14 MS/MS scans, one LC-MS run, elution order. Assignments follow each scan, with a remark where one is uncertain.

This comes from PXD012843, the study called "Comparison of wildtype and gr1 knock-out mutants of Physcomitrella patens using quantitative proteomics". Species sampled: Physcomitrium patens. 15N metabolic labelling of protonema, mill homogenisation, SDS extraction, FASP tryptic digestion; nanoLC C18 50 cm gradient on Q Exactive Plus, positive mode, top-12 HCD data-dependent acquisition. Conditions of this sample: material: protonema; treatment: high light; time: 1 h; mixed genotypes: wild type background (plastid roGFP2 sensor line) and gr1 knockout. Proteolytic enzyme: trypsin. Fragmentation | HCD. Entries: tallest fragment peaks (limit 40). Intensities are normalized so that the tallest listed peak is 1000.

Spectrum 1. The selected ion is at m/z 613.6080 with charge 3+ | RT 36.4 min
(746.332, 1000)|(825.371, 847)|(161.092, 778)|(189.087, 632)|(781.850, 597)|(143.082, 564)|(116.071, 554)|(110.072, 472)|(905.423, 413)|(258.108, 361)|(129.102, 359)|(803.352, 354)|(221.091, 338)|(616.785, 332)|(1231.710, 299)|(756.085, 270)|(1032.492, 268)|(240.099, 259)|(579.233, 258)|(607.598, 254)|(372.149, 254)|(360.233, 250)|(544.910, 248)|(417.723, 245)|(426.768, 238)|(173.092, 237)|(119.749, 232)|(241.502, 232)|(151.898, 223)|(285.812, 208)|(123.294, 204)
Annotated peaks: 161.09 a2+ | 173.09 internal-AT | 189.09 b2+ | 258.11 b3-H2O+ | 607.60 precursor-NH3+++ | 616.79 y11++ | 746.33 y14++ | 781.85 y15++ | 803.35 y7+ | 825.37 y16++ | 1032.49 y9+
Rank 1: STSASGDEATKEEESGPR isolated at M+1 (fairly confident)

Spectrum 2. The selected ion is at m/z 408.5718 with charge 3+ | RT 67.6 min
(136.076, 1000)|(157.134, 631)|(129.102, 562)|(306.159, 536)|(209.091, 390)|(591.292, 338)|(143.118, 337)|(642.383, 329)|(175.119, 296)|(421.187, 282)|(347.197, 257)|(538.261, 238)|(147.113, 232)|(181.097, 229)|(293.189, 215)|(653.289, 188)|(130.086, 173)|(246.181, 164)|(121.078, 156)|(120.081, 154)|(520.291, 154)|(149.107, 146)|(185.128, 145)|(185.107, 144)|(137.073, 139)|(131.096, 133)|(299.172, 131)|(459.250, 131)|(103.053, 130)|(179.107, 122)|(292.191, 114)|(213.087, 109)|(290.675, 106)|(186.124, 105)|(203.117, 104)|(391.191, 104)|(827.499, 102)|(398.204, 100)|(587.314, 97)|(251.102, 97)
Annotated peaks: 129.10 y1-H2O+ | 130.09 y1-NH3+ | 147.11 y1+ | 157.13 a2+ | 179.11 y3-H2O++ | 185.13 b2+ | 246.18 y2+ | 347.20 y10+++ | 398.20 internal-PDGK | 520.29 y10++ | 642.38 y6+ | 827.50 y8+
Rank 1: ALPDGKPIGEVK (fairly confident)

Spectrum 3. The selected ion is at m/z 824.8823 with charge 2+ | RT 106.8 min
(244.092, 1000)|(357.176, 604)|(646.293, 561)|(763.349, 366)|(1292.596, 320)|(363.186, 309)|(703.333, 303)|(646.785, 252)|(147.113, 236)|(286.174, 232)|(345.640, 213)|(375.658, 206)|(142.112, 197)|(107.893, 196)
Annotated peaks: 147.11 y1+ | 244.09 b2+ | 357.18 b3+ | 363.19 y3+ | 646.29 y12++
Rank 1: QDLPDAM(ox)NAAEITDK isolated at M+1 (leaning)

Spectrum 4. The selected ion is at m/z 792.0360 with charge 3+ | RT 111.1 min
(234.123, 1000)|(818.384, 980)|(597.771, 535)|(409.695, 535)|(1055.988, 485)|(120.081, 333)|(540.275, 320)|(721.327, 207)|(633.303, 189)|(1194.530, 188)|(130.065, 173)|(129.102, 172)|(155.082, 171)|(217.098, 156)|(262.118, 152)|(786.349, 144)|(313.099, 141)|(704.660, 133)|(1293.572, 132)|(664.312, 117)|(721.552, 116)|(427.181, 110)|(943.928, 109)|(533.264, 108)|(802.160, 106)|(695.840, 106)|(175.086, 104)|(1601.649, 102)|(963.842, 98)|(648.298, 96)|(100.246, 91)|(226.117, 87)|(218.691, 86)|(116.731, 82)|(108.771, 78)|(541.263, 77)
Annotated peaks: 120.08 imm. F | 129.10 y1-H2O+ | 155.08 internal-PG | 226.12 internal-PGA | 234.12 a2+ | 262.12 b2+ | 409.70 y10++ | 533.26 y7+ | 540.28 internal-PGAGEK | 597.77 b12-NH3++ | 664.31 y8+ | 721.33 y9+ | 786.35 y17++ | 818.38 y10+ | 1055.99 y23++ | 1194.53 b12-NH3+
Rank 1: NFPGAGEKPPTDEDVPGMSGGAGGK isolated at M+2 (fairly confident)

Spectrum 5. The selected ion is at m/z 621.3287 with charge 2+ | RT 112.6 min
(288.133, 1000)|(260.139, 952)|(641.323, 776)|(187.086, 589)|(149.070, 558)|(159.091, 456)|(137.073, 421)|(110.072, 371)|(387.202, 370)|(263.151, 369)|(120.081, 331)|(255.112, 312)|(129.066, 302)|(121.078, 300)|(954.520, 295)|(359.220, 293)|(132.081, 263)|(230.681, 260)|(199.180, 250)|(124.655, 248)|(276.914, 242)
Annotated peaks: 159.09 imm. W | 260.14 a2+ | 288.13 b2+ | 387.20 b3+ | 641.32 y6+ | 954.52 y9+
Rank 1: TWVITPGNPEK (tentative)

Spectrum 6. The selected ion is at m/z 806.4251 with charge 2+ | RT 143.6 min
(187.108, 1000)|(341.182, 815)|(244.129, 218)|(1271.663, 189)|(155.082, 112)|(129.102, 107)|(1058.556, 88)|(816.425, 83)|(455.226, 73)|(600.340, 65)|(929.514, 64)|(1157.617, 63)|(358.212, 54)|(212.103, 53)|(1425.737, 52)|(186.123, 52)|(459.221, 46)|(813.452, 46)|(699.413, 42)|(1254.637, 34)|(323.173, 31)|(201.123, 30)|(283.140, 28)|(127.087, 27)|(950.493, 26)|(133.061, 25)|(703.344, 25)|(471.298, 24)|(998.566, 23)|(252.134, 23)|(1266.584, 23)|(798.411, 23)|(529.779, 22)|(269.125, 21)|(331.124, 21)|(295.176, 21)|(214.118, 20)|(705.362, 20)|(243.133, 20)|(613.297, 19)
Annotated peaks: 127.09 internal-PG-CO | 155.08 internal-PG | 186.12 internal-GK | 187.11 y2+ | 212.10 internal-NP | 214.12 internal-VN | 243.13 internal-LE | 244.13 y3+ | 252.13 internal-PGP | 269.13 internal-NPG | 323.17 y4-H2O+ | 331.12 b4+ | 341.18 y4+ | 358.21 internal-PFI | 455.23 y5+ | 459.22 b5+ | 471.30 internal-PFIL | 529.78 b10++ | 600.34 internal-PFILE | 703.34 b7+ | 798.41 b8-H2O+ | 816.43 b8+ | 929.51 b9+ | 1058.56 b10+ | 1157.62 b11+ | 1254.64 b12-NH3+ | 1271.66 b12+ | 1425.74 b14+
Rank 1: ASDGKPFILEVNPGPA (confident)

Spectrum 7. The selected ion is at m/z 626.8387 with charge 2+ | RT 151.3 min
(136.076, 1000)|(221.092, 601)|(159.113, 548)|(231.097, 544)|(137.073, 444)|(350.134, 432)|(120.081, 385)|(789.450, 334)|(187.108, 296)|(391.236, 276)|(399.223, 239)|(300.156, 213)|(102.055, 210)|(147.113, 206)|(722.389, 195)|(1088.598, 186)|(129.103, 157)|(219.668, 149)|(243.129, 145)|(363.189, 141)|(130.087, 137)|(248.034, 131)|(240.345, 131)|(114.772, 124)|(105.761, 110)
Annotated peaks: 102.06 imm. E | 129.10 y1-H2O+ | 130.09 y1-NH3+ | 136.08 imm. Y | 147.11 y1+ | 221.09 b2+ | 300.16 internal-GEI | 350.13 b3+ | 391.24 y3+ | 399.22 internal-IDAV | 789.45 y7+ | 1088.60 y10+
Rank 1: YGEIIDAVIMK isolated at M+1 (confident)

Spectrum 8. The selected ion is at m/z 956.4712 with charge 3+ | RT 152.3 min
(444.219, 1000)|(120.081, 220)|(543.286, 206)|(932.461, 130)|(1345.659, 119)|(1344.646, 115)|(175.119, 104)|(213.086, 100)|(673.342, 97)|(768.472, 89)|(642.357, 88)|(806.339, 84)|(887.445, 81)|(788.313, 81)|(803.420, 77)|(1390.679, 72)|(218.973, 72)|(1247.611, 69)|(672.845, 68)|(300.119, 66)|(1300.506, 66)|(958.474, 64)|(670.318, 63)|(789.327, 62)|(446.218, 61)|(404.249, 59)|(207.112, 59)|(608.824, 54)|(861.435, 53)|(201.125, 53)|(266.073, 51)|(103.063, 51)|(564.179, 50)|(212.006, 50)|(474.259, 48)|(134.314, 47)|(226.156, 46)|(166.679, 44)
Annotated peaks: 120.08 imm. F | 201.13 y2-NH3+ | 226.16 b2+ | 300.12 internal-PDS | 404.25 y4+ | 672.85 y13++ | 673.34 y13++ isotope | 803.42 y8+ | 932.46 y9+ | 958.47 b18-H2O++ | 1247.61 y12+ | 1344.65 y13+ | 1345.66 y13+ isotope
Rank 1: KPIAVEDDANSFSFPDSIEAAQESVAK isolated at M+2 (tentative)

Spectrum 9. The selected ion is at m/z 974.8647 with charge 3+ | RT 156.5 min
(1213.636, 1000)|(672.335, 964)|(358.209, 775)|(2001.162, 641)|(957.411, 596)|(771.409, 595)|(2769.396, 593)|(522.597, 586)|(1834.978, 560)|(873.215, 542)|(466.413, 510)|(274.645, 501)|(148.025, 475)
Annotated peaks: 358.21 y3+ | 672.34 y6+ | 771.41 y7+ | 1213.64 y11+
Rank 1: NGPKPISLIGSTGSIGTQTLDIVAENPNK isolated at M+1 (tentative); else N(deam)GPKPISLIGSTGSIGTQTLDIVAENPNK (doubtful)

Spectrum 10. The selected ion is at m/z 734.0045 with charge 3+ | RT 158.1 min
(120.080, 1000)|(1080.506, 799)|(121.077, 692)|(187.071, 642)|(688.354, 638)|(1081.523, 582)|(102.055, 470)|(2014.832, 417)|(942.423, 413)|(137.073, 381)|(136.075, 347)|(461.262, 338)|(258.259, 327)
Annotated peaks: 102.06 a1+ | 120.08 imm. F | 187.07 b2+ | 688.35 y7+ | 1080.51 y11+
Rank 1: EGEGSGGFGDLIGGFMGGSDKPK isolated at M+1 (tentative)

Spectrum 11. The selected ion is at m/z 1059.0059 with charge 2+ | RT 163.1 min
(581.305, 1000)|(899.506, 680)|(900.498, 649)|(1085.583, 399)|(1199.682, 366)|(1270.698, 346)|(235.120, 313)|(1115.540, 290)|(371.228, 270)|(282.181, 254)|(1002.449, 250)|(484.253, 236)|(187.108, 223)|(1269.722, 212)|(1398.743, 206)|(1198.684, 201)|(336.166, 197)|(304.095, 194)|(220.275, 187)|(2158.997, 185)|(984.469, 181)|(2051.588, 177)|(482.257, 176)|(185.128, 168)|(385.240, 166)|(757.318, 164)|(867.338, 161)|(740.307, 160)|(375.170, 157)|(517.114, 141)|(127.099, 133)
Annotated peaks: 187.11 b2+ | 282.18 b3-H2O+ | 336.17 internal-PHT | 371.23 b4+ | 484.25 y4+ | 581.31 y5+ | 984.47 b9-H2O+ | 1002.45 y8+ | 1115.54 y9+
Rank 1: VSIALEEMELEYEPHTIN (fairly confident)

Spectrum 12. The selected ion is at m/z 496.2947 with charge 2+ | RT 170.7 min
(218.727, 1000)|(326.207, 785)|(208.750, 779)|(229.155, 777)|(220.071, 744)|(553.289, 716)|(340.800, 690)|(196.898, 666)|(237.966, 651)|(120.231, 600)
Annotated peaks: 229.16 y2+ | 326.21 y3+ | 553.29 b6+
Rank 1: LAVGDPLPPL (leaning)

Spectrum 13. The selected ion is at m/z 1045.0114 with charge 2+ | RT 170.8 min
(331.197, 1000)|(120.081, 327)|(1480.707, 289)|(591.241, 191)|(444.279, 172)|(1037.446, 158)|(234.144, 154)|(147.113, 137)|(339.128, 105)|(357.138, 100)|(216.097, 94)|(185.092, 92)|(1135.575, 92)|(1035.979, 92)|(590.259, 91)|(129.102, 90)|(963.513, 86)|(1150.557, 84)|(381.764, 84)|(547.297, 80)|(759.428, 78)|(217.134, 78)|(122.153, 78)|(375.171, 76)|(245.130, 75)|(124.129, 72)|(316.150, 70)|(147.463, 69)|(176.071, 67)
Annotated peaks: 120.08 imm. F | 129.10 y1-H2O+ | 147.11 y1+ | 185.09 internal-SP | 216.10 b2+ | 217.13 internal-PF-CO | 234.14 y2+ | 245.13 internal-PF | 316.15 internal-SLD | 331.20 y3+ | 357.14 b4-NH3+ | 444.28 y4+ | 590.26 b6-H2O+ | 591.24 b6-NH3+ | 759.43 y7+ | 963.51 y9+ | 1035.98 precursor-NH3++ | 1135.58 y11+ | 1480.71 y14+
Rank 1: QSTGFSPFTGDGFSLDIPSK isolated at M+1 (fairly confident)

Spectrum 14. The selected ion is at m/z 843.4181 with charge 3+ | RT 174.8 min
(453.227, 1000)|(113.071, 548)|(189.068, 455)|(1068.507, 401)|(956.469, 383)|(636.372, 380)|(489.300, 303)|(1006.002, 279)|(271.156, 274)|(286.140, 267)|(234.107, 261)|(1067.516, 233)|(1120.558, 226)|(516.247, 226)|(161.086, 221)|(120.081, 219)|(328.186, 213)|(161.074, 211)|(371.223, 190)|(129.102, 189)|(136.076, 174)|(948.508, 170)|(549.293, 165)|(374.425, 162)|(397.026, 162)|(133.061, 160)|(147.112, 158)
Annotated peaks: 120.08 imm. F | 129.10 y1-H2O+ | 147.11 y1+ | 161.07 a2+ | 189.07 b2+ | 328.19 internal-VDL | 489.30 y4+ | 516.25 b5+ | 636.37 y5+ | 956.47 y16++ | 1006.00 y17++
Rank 1: GMVDLVTETDKAC(cam)EDLIFTQLK isolated at M+2 (fairly confident)